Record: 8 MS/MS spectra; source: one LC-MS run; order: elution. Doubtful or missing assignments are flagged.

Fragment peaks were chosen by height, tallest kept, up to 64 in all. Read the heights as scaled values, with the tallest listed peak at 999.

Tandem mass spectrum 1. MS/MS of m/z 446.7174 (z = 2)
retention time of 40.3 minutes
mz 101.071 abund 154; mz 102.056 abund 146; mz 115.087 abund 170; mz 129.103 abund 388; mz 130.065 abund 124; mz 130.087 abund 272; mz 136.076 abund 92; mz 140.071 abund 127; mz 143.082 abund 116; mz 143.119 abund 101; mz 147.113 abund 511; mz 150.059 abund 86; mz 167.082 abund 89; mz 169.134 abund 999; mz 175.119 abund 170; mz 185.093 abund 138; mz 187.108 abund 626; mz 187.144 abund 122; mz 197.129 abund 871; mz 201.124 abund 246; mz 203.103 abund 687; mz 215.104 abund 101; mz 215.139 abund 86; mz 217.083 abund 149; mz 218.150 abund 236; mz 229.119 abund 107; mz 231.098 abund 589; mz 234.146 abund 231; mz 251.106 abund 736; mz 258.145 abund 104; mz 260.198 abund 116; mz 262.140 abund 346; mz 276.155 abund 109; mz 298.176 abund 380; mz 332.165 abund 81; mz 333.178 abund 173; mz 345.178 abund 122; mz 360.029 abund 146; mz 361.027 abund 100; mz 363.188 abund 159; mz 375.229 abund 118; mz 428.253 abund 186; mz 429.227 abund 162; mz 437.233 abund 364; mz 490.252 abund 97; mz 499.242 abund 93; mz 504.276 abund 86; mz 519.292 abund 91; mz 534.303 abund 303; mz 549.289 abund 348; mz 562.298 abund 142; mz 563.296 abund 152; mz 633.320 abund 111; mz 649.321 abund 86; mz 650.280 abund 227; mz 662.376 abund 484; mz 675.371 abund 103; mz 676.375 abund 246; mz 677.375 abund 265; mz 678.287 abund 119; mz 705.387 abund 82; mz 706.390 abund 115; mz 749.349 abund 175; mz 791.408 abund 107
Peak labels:
- 147.113: y1
- 262.140: y2
- 375.229: y3
- 490.252: y4
- 650.280: y5
- 749.349: y6
- 143.082: b2
- 129.103: y1-H2O
- 130.087: y1-NH3
- 115.087: a2
Rank 1: AAVC(+57.02)DLDK selected as M+1
Probability: 90%

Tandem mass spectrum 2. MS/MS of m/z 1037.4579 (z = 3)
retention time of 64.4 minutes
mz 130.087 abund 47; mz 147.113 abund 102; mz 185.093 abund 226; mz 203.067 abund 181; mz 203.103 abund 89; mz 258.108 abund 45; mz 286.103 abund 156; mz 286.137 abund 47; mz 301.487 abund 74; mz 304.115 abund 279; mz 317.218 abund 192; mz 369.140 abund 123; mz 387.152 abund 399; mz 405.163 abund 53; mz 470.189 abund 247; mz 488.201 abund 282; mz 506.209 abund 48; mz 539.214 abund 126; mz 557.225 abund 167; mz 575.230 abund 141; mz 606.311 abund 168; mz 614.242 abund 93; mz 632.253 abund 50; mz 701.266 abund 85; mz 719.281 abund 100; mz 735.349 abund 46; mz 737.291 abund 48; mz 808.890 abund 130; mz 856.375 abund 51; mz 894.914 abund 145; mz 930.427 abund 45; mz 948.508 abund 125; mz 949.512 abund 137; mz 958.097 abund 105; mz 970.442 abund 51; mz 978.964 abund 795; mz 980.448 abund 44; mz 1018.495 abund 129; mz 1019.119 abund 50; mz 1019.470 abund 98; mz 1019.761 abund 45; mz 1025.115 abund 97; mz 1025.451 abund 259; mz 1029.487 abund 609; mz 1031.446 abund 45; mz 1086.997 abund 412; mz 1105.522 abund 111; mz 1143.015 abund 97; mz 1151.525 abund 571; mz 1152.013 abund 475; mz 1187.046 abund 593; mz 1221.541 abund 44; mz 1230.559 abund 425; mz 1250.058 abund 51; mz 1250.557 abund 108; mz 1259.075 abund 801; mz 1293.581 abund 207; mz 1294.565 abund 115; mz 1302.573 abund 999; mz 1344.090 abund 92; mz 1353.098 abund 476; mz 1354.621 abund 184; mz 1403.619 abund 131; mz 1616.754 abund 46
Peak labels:
- 147.113: y1
- 317.218: y3
- 606.311: y6
- 735.349: y7
- 1018.495: y10
- 1105.522: y11
- 1616.754: y15
- 808.890: y15++
- 894.914: y17++
- 930.427: y18++
- 978.964: y19++
- 1029.487: y20++
- 1086.997: y21++
- 1151.525: y22++
- 1187.046: y23++
- 1230.559: y24++
- 1259.075: y25++
- 1302.573: y26++
- 1353.098: y27++
- 1403.619: y28++
- 203.067: b2
- 304.115: b3
- 405.163: b4
- 506.209: b5
- 737.291: b8
- 130.087: y1-NH3
- 970.442: y19-NH3++
- 1143.015: y22-NH3++
- 1221.541: y24-H2O++
- 1250.058: y25-H2O++
- 1250.557: y25-NH3++
- 1293.581: y26-H2O++
- 1344.090: y27-H2O++
- 286.103: b3-H2O
- 387.152: b4-H2O
- 488.201: b5-H2O
- 575.230: b6-H2O
- 632.253: b7-H2O
- 719.281: b8-H2O
- 1031.446: prec-NH3+++
- 185.093: internal SP
- 203.103: internal TT
- 286.137: internal DAV
Rank 1: SDTTTSGSAEDTPAGDRPEESPSVESSDAVK selected as M+1
Probability: 99%
From protein: Anillin (ANLN, A0A8V0YR64)

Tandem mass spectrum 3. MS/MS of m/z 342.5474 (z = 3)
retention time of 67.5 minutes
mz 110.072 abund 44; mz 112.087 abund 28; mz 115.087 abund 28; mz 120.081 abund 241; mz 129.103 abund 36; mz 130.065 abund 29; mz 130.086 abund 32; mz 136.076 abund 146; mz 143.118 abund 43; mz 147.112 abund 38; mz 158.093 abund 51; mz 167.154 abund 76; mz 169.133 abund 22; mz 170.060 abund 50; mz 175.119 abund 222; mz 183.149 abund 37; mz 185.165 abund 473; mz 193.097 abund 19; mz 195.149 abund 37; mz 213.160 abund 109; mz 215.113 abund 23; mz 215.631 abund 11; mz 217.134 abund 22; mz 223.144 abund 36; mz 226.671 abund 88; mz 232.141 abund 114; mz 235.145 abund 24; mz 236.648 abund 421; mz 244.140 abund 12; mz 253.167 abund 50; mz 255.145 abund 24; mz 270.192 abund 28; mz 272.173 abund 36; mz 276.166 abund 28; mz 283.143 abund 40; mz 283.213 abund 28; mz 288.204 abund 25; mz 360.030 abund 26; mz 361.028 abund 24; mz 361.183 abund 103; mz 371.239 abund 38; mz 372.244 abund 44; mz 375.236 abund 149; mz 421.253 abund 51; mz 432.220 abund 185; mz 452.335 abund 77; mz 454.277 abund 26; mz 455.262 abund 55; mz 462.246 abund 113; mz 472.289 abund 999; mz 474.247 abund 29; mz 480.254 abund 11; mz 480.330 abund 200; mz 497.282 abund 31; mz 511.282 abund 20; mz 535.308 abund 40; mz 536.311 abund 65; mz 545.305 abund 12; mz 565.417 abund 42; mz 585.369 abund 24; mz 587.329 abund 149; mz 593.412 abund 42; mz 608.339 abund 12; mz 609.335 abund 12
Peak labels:
- 175.119: y1
- 232.141: y2
- 361.183: y3
- 432.220: y4
- 545.305: y5
- 270.192: b2
- 480.330: b4
- 593.412: b5
- 158.093: y1-NH3
- 215.113: y2-NH3
- 253.167: b2-NH3
- 288.204: b5-H2O++
- 452.335: a4
- 565.417: a5
- 112.087: imm. R-NH3
Rank 1: LRPLLAEGR selected as M+1
Probability: 99%
From protein: Proteasome activator complex subunit 1 (PSME1, A0A8V0XHF1)

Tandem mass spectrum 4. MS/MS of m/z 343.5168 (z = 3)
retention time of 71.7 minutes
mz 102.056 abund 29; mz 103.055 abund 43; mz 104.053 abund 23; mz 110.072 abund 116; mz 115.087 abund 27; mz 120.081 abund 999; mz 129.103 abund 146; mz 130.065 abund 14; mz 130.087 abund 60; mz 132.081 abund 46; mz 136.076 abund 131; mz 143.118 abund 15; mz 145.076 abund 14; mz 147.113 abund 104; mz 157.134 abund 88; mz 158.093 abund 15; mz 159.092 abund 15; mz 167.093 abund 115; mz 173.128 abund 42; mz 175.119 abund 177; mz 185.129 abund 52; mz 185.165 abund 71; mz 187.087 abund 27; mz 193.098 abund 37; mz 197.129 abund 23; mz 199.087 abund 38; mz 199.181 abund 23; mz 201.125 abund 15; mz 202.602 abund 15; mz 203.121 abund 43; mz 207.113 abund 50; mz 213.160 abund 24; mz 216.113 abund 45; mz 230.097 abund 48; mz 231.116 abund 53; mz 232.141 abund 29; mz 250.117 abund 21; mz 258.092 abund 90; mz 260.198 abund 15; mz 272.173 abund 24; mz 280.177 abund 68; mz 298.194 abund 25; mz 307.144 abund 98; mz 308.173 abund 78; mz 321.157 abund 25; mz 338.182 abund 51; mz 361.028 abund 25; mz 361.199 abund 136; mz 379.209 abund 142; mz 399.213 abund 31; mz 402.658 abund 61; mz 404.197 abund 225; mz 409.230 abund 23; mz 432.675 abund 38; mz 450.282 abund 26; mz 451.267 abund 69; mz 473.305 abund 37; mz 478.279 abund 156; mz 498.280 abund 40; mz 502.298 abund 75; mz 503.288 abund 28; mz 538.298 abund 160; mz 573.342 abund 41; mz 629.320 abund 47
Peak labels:
- 147.113: y1
- 307.144: y2
- 404.197: y3
- 202.602: y3++
- 308.173: b2
- 379.209: b3
- 478.279: b4
- 129.103: y1-H2O
- 130.087: y1-NH3
- 361.199: b3-H2O
- 167.093: a1
- 280.177: a2
- 450.282: a4
- 157.134: internal IA-CO
- 185.129: internal IA
- 230.097: internal PC(+57.02)-CO
- 258.092: internal PC(+57.02)
- 110.072: imm. H
- 120.081: imm. F
Rank 1: H(+57.02)IAVFPC(+57.02)K
Probability: 45%
Alternative assignments: (+57.02)-HIAVFPC(+57.02)K - 30%
These differ only in where the modification sits.

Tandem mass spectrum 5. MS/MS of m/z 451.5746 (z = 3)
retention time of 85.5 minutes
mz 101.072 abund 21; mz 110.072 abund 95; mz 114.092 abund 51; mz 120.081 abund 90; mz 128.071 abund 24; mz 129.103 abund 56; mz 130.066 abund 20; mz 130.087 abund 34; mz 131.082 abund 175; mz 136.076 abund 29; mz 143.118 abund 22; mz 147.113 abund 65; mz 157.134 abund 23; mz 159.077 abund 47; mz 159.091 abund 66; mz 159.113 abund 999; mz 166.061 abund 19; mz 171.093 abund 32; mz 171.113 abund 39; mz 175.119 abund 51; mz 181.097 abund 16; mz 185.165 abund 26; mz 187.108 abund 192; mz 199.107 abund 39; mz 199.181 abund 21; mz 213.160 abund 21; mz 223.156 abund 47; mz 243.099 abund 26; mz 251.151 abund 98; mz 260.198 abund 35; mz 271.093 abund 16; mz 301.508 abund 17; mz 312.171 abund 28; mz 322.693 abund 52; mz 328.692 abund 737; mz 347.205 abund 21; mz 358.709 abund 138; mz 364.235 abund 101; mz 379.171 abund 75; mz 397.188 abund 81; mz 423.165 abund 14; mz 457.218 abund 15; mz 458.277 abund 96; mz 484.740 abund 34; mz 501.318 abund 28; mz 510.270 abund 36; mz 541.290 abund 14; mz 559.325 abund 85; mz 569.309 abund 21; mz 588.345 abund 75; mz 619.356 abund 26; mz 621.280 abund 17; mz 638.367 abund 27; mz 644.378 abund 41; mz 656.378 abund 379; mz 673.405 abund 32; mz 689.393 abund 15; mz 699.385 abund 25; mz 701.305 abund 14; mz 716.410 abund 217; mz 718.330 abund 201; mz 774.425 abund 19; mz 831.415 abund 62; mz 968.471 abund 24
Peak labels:
- 175.119: y1
- 347.205: y3
- 621.280: y5
- 718.330: y6
- 831.415: y7
- 968.471: y8
- 484.740: y8++
- 159.077: b2
- 701.305: y6-NH3
- 131.082: a2
- 110.072: imm. H
Rank 1: SAIIHLPNC(+57.02)TAR
Probability: 90%

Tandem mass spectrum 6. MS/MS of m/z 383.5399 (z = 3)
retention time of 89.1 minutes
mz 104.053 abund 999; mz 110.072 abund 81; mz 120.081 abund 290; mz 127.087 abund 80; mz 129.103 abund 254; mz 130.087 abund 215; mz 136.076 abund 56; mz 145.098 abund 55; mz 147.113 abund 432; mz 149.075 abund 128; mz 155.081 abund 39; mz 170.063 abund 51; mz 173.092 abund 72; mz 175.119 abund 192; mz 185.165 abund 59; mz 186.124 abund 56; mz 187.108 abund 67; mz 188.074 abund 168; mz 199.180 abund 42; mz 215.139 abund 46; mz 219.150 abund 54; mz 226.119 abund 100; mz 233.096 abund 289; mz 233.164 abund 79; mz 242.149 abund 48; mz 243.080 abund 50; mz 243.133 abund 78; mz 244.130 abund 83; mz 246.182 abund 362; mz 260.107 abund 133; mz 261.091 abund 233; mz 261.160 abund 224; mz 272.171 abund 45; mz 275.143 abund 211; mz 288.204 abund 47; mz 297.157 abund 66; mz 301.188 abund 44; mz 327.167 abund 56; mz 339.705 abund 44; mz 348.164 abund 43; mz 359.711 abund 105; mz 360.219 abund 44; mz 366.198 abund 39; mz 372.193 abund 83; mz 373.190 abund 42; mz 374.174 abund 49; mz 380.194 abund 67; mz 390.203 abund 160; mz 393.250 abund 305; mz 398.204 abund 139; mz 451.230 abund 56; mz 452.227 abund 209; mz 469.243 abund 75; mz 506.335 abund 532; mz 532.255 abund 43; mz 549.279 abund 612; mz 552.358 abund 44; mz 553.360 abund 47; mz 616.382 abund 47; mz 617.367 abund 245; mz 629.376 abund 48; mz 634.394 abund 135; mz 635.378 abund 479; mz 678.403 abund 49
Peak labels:
- 175.119: y1
- 452.227: y3
- 549.279: y4
- 275.143: y4++
- 173.092: b2
- 244.130: b3
- 348.164: y2-NH3
- 532.255: y4-NH3
- 155.081: b2-H2O
- 226.119: b3-H2O
- 297.157: b4-H2O
- 398.204: b5-H2O
- 469.243: b6-H2O
- 145.098: a2
Rank 1: TAAATALPSW(+3.99)R
Probability: 90%
From protein: Terpene cyclase/mutase family member (LSS, A0A8V0YMK4)

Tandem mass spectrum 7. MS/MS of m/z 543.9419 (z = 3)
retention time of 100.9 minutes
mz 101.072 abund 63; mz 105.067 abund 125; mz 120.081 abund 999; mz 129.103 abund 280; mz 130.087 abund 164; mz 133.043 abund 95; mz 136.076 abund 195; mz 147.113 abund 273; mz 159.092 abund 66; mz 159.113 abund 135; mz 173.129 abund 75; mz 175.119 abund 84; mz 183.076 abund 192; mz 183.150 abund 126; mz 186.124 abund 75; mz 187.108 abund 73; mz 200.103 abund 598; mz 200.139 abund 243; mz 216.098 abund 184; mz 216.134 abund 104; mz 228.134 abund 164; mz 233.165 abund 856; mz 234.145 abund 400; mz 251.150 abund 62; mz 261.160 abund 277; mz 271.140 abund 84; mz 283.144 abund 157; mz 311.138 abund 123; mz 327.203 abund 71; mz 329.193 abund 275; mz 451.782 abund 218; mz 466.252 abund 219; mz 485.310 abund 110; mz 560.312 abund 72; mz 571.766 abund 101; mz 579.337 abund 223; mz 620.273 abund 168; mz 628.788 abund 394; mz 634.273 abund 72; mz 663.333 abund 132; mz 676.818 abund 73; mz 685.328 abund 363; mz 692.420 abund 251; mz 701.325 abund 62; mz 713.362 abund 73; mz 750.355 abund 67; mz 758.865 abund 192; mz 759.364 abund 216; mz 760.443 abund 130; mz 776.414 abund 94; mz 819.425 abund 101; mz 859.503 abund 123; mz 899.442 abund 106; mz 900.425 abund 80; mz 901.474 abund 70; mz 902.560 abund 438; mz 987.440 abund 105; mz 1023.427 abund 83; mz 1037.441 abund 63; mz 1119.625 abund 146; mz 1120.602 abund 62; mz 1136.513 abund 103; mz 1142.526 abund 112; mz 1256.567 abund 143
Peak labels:
- 147.113: y1
- 234.145: y2
- 713.362: y6
- 899.442: y7
- 1142.526: y9
- 571.766: y9++
- 1256.567: y10
- 628.788: y10++
- 685.328: y11++
- 758.865: y12++
- 261.160: b2
- 129.103: y1-H2O
- 130.087: y1-NH3
- 216.134: y2-H2O
- 620.273: y10-NH3++
- 676.818: y11-NH3++
- 750.355: y12-NH3++
- 900.425: b7-NH3
- 233.165: a2
- 159.113: internal VS-CO
- 187.108: internal VS
- 200.139: internal IN-CO
- 228.134: internal IN
- 120.081: imm. F
- 159.092: imm. W
- 759.364: y12++ M+1
Rank 1: IFINNEWH(+57.02)DAVSK
Probability: 25%
Alternative assignments: LFINNEWH(+57.02)DAVSK - 10%
I/L variants: identical fragment masses.

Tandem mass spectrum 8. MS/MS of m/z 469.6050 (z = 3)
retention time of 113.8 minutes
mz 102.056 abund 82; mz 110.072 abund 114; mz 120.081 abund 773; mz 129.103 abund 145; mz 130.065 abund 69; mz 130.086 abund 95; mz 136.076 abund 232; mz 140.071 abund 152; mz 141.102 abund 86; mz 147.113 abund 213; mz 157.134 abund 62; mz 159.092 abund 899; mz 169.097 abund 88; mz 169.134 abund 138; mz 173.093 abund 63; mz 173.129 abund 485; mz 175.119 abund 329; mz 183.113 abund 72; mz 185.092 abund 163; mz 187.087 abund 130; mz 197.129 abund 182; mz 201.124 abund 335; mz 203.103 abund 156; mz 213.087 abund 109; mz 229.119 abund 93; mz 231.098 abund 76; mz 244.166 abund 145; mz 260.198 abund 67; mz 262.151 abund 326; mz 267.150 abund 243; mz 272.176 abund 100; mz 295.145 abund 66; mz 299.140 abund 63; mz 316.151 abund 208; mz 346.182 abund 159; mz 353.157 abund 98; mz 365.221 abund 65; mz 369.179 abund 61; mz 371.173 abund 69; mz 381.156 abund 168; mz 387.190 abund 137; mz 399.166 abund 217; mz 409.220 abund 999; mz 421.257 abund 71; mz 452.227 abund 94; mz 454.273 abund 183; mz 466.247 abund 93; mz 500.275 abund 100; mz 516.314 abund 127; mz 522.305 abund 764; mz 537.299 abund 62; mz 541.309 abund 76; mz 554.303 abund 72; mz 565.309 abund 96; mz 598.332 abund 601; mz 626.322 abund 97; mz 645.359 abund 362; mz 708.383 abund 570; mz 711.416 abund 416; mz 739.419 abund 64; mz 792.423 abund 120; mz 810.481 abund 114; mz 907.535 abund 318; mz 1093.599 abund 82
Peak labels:
- 147.113: y1
- 541.309: y5
- 598.332: y6
- 711.416: y7
- 810.481: y8
- 907.535: y9
- 454.273: y9++
- 1093.599: y11
- 201.124: b2
- 500.275: b5
- 129.103: y1-H2O
- 130.086: y1-NH3
- 262.151: y5-H2O++
- 183.113: b2-H2O
- 173.129: a2
- 316.151: internal SLD
- 353.157: internal GASH
- 387.190: internal SLDA
- 110.072: imm. H
Rank 1: ISLDAPVLGASHVK
Probability: 99%
From protein: Transferrin receptor protein 1 (TFRC, Q90997)

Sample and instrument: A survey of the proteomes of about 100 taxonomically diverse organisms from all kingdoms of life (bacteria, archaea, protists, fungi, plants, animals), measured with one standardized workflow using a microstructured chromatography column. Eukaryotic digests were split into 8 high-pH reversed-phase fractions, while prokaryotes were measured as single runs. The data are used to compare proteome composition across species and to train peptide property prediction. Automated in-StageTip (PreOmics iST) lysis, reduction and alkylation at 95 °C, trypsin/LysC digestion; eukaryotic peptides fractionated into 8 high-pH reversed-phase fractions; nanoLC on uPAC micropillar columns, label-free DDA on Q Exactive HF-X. Sample details: organism: Gallus gallus; fraction: high-pH fraction 7. Protease for the digest: trypsin. The fragmentation method was HCD.